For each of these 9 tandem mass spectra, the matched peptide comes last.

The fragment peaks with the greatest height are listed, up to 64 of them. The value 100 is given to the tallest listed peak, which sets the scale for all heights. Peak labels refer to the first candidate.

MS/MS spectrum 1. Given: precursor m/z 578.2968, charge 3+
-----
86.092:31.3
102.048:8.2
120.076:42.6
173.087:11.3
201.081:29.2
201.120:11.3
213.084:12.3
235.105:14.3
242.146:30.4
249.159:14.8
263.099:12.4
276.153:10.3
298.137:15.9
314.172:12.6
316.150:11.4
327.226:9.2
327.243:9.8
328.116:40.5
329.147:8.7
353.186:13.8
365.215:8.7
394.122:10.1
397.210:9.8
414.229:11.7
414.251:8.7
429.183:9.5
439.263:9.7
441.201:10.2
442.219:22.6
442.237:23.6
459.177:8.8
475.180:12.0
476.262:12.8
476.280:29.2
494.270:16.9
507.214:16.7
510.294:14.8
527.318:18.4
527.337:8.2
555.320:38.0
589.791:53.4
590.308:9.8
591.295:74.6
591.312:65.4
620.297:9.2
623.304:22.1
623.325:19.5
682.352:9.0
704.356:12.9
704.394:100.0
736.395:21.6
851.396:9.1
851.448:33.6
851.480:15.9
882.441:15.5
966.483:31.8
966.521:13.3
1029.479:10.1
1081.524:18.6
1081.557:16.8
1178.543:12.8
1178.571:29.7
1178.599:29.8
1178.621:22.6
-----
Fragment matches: 276.153 [y(2)]; 476.280 [y(4)]; 591.295 [y(5)]; 704.394 [y(6)]; 851.448 [y(7)]; 966.483 [y(8)]; 1081.524 [y(9)]; 1178.571 [y(10)]; 589.791 [y(10)²⁺]; 314.172 [b(3)]; 442.237 [b(5)]; 555.320 [b(6)]; 882.441 [b(9)]; 1029.479 [b(10)]; 353.186 [b(4)-H2O]; 328.116 [int PDD]; 397.210 [int ALPD]; 441.201 [int LPDD]
What it could be:
1) AELGALPDDFIDSLEK (confidence 0.99)

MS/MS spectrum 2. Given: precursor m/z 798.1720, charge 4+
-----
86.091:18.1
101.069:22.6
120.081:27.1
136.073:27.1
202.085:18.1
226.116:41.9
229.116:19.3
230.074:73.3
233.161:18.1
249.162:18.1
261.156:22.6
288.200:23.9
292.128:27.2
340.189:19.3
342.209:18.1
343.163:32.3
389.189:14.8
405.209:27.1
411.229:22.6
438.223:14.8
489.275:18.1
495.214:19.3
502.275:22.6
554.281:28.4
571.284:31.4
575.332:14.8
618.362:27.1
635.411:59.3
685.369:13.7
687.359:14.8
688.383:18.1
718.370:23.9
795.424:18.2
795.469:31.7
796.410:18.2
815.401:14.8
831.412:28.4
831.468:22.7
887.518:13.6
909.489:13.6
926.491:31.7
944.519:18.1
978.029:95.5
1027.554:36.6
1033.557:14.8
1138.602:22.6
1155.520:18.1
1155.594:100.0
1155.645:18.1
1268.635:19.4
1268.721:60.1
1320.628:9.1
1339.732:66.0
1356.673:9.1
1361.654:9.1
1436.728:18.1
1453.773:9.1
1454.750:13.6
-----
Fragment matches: 288.200 [y(2)]; 635.411 [y(5)]; 795.424 [y(6)]; 1155.594 [y(9)]; 1268.635 [y(10)]; 230.074 [b(2)]; 343.163 [b(3)]; 571.284 [b(5)]; 831.412 [b(7)]; 944.519 [b(8)]; 618.362 [y(5)-NH3]; 1436.728 [y(12)-NH3]; 718.370 [y(12)-H2O²⁺]; 926.491 [b(8)-H2O]; 202.085 [a(2)]; 120.081 [F immonium]; 136.073 [Y immonium]
What it could be:
1) DNIIDLFLYQPQYLNAIQTMC(cam)PHILR (confidence 0.90)

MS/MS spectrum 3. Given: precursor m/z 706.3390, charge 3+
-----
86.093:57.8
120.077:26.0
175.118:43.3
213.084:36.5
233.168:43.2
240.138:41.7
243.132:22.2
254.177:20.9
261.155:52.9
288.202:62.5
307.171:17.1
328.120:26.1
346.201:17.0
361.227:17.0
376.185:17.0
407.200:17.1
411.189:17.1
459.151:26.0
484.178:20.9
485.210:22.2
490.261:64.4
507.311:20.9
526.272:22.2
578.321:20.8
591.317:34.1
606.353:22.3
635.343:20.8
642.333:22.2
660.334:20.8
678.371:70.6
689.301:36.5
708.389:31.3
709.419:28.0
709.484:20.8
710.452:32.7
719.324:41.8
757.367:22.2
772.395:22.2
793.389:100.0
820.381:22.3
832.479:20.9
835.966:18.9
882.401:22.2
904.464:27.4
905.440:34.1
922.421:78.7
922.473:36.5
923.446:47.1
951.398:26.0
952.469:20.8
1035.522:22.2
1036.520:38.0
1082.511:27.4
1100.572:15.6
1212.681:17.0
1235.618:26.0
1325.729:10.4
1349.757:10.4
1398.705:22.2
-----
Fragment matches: 175.118 [y(1)]; 288.202 [y(2)]; 490.261 [y(4)]; 591.317 [y(5)]; 922.421 [y(8)]; 1235.618 [y(11)]; 261.155 [b(2)]; 376.185 [b(3)]; 660.334 [y(6)-H2O]; 951.398 [b(8)-H2O]; 233.168 [a(2)]; 459.151 [int DPDM]
What it could be:
1) FLDPDMYSLLEDSTSDLR (confidence 0.90)

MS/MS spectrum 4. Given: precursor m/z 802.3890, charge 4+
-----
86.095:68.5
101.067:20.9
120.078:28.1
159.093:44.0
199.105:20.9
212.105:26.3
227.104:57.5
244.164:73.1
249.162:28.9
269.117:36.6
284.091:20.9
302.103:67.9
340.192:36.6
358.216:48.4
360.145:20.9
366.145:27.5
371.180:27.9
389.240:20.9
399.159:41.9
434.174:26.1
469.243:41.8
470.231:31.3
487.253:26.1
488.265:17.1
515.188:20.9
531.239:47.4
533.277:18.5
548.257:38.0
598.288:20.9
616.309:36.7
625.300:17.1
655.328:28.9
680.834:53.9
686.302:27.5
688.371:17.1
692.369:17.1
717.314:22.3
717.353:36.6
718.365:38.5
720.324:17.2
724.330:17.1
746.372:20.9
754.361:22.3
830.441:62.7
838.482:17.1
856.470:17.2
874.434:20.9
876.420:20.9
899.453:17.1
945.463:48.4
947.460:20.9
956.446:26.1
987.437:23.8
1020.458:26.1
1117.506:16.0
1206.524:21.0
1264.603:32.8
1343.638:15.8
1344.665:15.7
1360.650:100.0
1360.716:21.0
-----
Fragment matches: 244.164 [y(2)]; 358.216 [y(3)]; 487.253 [y(4)]; 616.309 [y(5)]; 717.353 [y(6)]; 830.441 [y(7)]; 945.463 [y(8)]; 1360.650 [y(12)]; 680.834 [y(12)²⁺]; 302.103 [b(3)]; 754.361 [b(7)]; 469.243 [y(4)-H2O]; 470.231 [y(4)-NH3]; 598.288 [y(5)-H2O]; 1343.638 [y(12)-NH3]; 284.091 [b(3)-H2O]; 212.105 [int PN]; 227.104 [int PE]; 340.192 [int IPE]; 360.145 [int TEE]; 434.174 [int NGFD]; 86.095 [L/I immonium]; 120.078 [F immonium]; 159.093 [W immonium]
What it could be:
1) EGDIPEIEWWDSYIIPNGFDLTEENPK (confidence 0.90)

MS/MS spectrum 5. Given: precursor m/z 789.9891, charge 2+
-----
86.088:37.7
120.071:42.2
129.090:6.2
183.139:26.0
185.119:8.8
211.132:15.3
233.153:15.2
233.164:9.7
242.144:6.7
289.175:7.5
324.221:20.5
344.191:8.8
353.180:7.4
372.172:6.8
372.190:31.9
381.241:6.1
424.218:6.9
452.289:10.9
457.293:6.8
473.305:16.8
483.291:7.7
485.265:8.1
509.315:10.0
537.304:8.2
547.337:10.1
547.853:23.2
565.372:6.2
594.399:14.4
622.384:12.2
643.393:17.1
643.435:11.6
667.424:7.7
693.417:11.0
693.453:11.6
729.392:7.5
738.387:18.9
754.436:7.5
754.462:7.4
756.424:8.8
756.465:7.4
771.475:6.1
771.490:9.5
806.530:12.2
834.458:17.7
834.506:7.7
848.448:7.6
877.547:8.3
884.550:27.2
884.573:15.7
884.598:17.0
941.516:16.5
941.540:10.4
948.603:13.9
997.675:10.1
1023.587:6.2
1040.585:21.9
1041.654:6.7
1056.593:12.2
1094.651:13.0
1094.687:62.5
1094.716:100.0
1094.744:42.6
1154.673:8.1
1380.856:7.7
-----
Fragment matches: 473.305 [y(5)]; 771.475 [y(8)]; 884.550 [y(9)]; 1094.687 [y(11)]; 372.190 [b(3)]; 754.436 [y(8)-NH3]
What it could be:
1) (pyro)-QIFIPILQGLALAAK (confidence 0.90)

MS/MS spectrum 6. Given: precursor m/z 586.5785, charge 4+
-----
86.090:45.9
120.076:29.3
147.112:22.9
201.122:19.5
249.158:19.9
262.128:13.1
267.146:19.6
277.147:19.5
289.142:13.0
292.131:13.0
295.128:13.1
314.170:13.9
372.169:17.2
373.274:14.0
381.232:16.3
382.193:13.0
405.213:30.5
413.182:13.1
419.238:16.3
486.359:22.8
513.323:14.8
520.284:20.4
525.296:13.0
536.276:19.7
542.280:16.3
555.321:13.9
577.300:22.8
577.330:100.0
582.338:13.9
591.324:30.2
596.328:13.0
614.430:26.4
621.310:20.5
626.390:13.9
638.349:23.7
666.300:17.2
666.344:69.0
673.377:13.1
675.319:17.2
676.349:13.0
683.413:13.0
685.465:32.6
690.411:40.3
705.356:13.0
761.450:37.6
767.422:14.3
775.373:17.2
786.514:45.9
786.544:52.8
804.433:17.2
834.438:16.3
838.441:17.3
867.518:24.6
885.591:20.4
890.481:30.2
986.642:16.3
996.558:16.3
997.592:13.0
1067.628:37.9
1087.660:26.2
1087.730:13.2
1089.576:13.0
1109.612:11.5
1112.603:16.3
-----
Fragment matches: 147.112 [y(1)]; 373.274 [y(3)]; 486.359 [y(4)]; 614.430 [y(5)]; 685.465 [y(6)]; 786.514 [y(7)]; 885.591 [y(8)]; 986.642 [y(9)]; 1087.660 [y(10)]; 405.213 [b(3)]; 673.377 [y(12)-NH3²⁺]; 249.158 [a(2)]
What it could be:
1) LYQFNPAFFQTTVTAQILLK (confidence 0.99)

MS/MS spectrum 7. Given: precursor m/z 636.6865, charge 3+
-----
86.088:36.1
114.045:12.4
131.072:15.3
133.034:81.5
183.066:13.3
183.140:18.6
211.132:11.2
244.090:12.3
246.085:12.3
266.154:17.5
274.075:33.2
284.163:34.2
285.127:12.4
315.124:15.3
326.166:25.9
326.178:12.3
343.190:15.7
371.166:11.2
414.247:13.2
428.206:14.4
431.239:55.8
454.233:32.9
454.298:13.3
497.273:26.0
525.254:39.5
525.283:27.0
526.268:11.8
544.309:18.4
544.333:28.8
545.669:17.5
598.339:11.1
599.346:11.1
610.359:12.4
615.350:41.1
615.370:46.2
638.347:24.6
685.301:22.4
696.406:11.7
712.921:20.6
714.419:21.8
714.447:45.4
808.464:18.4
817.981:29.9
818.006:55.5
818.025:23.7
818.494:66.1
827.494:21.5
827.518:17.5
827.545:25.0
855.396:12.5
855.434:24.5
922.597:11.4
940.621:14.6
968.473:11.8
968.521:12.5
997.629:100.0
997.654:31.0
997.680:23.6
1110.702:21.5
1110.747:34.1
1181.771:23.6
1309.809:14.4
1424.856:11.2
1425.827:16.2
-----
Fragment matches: 431.239 [y(3)]; 544.333 [y(4)]; 615.370 [y(5)]; 714.419 [y(6)]; 827.518 [y(7)]; 940.621 [y(8)]; 997.629 [y(9)]; 1110.702 [y(10)]; 1309.809 [y(12)]; 1424.856 [y(13)]; 712.921 [y(13)²⁺]; 817.981 [y(15)²⁺]; 968.473 [b(9)]; 598.339 [y(5)-NH3]; 454.233 [int PLDQ]
What it could be:
1) (ac)-AC(cam)PLDQAIGLLVAIFHK (confidence 0.99)

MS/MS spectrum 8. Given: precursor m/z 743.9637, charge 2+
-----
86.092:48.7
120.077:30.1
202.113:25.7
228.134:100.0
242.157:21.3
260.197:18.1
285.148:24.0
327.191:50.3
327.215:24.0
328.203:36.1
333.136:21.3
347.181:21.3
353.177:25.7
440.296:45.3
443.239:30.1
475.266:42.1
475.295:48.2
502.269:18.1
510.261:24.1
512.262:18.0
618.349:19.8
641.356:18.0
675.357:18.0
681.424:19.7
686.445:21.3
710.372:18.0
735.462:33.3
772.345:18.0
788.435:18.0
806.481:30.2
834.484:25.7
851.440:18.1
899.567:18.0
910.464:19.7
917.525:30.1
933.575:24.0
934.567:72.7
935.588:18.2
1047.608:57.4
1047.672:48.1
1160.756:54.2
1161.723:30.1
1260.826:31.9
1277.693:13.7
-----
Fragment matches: 260.197 [y(2)]; 475.295 [y(4)]; 806.481 [y(7)]; 1047.608 [y(9)]; 228.134 [b(2)]; 681.424 [b(6)]; 917.525 [y(8)-NH3]
What it could be:
1) INVLLQAFISQLK (confidence 0.90)

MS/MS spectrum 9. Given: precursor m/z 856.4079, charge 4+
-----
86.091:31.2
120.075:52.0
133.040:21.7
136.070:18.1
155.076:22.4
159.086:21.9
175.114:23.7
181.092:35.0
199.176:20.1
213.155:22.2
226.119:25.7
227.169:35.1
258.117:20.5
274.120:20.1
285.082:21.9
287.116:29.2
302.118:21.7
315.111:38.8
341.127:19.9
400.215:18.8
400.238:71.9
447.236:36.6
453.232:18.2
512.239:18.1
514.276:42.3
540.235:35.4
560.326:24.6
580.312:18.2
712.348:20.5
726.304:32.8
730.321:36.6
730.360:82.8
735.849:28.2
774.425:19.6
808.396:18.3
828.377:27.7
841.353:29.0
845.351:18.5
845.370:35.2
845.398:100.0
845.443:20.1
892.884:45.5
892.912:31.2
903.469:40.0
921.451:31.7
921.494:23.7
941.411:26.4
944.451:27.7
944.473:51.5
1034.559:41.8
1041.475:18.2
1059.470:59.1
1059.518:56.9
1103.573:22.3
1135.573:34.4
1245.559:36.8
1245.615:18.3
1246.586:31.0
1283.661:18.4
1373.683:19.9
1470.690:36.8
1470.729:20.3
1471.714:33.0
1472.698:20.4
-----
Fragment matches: 400.238 [y(3)]; 514.276 [y(4)]; 730.360 [y(6)]; 845.370 [y(7)]; 944.451 [y(8)]; 1059.470 [y(9)]; 1245.559 [y(10)]; 1470.690 [y(13)]; 735.849 [y(13)²⁺]; 892.884 [y(16)²⁺]; 1041.475 [y(19)²⁺]; 921.451 [b(8)]; 1034.559 [b(9)]; 712.348 [y(6)-H2O]; 903.469 [b(8)-H2O]; 226.119 [int PGA]
What it could be:
1) ILYLDSSEIC(cam)FPTVPGC(cam)PGAWDVDSENPQR (confidence 0.90)

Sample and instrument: The sample derives from Homo sapiens. Protease: trypsin. Instrument of acquisition: TripleTOF 5600.